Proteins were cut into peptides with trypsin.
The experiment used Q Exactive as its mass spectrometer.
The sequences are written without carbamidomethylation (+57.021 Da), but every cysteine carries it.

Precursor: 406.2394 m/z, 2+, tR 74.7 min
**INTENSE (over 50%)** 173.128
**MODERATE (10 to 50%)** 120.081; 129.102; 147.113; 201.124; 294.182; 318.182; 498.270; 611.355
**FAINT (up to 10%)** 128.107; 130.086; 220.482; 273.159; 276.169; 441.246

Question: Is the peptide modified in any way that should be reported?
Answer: No reportable modification.

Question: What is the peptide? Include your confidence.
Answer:
  TVLGFFK (99%)

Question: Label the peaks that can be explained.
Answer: 147.113 y1; 294.182 y2; 441.246 y3; 498.270 y4; 611.355 y5; 201.124 b2; 129.102 y1-18; 130.086 y1-17; 276.169 y2-18; 173.128 a2; 318.182 internal LGF; 120.081 immonium F